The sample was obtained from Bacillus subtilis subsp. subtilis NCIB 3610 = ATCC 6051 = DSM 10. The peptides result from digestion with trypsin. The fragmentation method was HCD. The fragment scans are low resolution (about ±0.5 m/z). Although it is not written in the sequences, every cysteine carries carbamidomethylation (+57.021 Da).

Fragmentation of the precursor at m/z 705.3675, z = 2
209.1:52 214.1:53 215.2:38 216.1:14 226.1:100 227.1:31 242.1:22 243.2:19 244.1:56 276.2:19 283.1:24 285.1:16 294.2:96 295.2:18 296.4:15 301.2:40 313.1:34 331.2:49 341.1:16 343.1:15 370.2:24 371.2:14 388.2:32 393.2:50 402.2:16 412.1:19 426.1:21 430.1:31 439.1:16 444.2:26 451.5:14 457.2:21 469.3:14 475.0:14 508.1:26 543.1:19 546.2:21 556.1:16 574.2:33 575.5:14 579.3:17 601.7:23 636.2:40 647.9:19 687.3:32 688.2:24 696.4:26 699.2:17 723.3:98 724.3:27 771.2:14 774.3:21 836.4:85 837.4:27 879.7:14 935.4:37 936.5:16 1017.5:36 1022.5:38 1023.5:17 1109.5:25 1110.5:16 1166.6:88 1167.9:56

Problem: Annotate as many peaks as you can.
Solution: 226.1 (b2-18), 723.3 (y7), 294.2 (y2), 1166.6 (y12), 836.4 (y8), 244.1 (b2), 393.2 (y3), 636.2 (y6), 301.2 (b3), 1022.5 (y10), 935.4 (y9), 1017.5 (b11), 574.2 (b6), 388.2 (b4), 687.3 (b7), 724.3 (y7+i), 837.4 (y8+i), 696.4 (p-18^2), 1109.5 (y11), 370.2 (b4-18), 283.1 (b3-18), 546.2 (a6 or y11-18^2), 774.3 (b8), 457.2 (b5-18), 647.9 (y13^2), 276.2 (y2-18), 1023.5 (y10+i), 579.3 (y5), 1110.5 (y11+i), 936.5 (y9+i), 475.0 (b5)

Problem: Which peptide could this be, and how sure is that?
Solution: DKGSSVISGADVFK [99%]

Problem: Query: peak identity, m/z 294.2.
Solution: For m/z 294.2, the assignment is y2: the last 2 residues (FK), charge 1+.

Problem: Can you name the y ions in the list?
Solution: y2, y3, y5, y6, y7, y8, y9, y10, y11, y12 and y13.

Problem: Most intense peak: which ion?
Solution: The annotation at m/z 226.1 is b2-18, which stands for the first 2 residues (DK), charge 1+ after loss of water.

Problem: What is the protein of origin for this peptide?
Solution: Alanine--tRNA ligase (alaS, O34526), residues 381 to 394.